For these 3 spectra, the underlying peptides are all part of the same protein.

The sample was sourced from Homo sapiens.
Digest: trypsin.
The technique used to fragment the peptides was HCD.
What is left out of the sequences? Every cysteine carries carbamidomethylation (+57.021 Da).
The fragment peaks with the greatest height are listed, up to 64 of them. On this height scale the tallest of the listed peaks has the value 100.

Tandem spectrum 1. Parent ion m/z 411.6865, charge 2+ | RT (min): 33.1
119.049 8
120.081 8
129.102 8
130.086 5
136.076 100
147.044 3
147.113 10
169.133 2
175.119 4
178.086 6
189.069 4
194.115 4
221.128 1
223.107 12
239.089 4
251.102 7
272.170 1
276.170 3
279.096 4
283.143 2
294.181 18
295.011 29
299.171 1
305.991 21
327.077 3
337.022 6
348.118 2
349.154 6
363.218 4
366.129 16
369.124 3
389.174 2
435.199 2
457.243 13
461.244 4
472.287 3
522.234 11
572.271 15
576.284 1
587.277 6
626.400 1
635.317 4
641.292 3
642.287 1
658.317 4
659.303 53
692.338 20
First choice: YSDYFK
Match confidence: high
Peak annotations:
* 147.113 = y(1)
* 294.181 = y(2)
* 457.243 = y(3)
* 572.271 = y(4)
* 659.303 = y(5)
* 251.102 = b(2)
* 366.129 = b(3)
* 129.102 = y(1)-H2O
* 130.086 = y(1)-NH3
* 276.170 = y(2)-H2O
* 641.292 = y(5)-H2O
* 348.118 = b(3)-H2O
* 223.107 = a(2)
* 279.096 = DY internal
* 120.081 = F immonium
* 136.076 = Y immonium

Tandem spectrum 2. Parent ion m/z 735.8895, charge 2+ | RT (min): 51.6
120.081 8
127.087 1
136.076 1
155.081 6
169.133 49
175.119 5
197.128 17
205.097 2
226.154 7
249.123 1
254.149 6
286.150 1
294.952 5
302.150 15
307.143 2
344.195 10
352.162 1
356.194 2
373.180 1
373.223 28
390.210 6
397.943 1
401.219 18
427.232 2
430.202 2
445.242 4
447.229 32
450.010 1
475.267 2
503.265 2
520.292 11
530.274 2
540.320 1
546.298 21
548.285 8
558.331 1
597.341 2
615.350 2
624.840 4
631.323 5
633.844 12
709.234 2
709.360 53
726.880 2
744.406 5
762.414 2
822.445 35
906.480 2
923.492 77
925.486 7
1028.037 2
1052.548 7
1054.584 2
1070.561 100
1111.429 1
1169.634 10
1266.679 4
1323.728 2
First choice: FGPVFTLYVGSQR
Match confidence: high
Peak annotations:
* 175.119 = y(1)
* 390.210 = y(3)
* 447.229 = y(4)
* 546.298 = y(5)
* 709.360 = y(6)
* 822.445 = y(7)
* 923.492 = y(8)
* 1070.561 = y(9)
* 1169.634 = y(10)
* 1266.679 = y(11)
* 633.844 = y(11)(2+)
* 205.097 = b(2)
* 302.150 = b(3)
* 401.219 = b(4)
* 548.285 = b(5)
* 762.414 = b(7)
* 925.486 = b(8)
* 286.150 = y(2)-NH3
* 373.180 = y(3)-NH3
* 430.202 = y(4)-NH3
* 1052.548 = y(9)-H2O
* 624.840 = y(11)-H2O(2+)
* 530.274 = b(5)-H2O
* 631.323 = b(6)-H2O
* 744.406 = b(7)-H2O
* 373.223 = a(4)
* 520.292 = a(5)
* 726.880 = p-H2O(2+)
* 127.087 = GP-CO internal
* 155.081 = GP internal
* 169.133 = PV-CO internal
* 197.128 = PV internal
* 249.123 = FT internal
* 254.149 = GPV internal
* 344.195 = PVF internal
* 445.242 = PVFT internal
* 558.331 = PVFTL internal
* 120.081 = F immonium
* 136.076 = Y immonium

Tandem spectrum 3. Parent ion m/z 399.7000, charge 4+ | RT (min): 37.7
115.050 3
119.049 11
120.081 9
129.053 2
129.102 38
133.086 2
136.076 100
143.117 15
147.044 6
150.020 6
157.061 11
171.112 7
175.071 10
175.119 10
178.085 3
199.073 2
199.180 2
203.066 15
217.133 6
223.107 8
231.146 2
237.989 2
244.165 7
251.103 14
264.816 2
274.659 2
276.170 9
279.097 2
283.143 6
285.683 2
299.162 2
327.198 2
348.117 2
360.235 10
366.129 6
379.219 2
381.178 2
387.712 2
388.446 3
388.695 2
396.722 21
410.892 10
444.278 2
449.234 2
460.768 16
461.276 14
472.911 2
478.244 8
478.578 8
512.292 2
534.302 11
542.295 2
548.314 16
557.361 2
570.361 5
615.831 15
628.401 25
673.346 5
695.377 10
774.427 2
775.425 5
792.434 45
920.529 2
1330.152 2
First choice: YSDYFKPFSTGKR
Match confidence: high
Peak annotations:
* 175.119 = y(1)
* 360.235 = y(3)
* 461.276 = y(4)
* 231.146 = y(4)(2+)
* 548.314 = y(5)
* 274.659 = y(5)(2+)
* 695.377 = y(6)
* 792.434 = y(7)
* 396.722 = y(7)(2+)
* 264.816 = y(7)(3+)
* 920.529 = y(8)
* 460.768 = y(8)(2+)
* 534.302 = y(9)(2+)
* 615.831 = y(10)(2+)
* 410.892 = y(10)(3+)
* 673.346 = y(11)(2+)
* 449.234 = y(11)(3+)
* 478.244 = y(12)(3+)
* 251.103 = b(2)
* 366.129 = b(3)
* 774.427 = y(7)-H2O
* 387.712 = y(7)-H2O(2+)
* 348.117 = b(3)-H2O
* 223.107 = a(2)
* 175.071 = SD-CO internal
* 203.066 = SD internal
* 276.170 = FK internal
* 279.097 = DY internal
* 120.081 = F immonium
* 136.076 = Y immonium
* 478.578 = y(12)(3+) iso1

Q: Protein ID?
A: Cytochrome P450 2E1 (CYP2E1, P05181).

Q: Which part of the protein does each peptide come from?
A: FGPVFTLYVGSQR (64-76), YSDYFK (423-428), YSDYFKPFSTGKR (423-435).

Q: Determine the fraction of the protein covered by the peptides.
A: That is 26 of 493 residues, so 5%.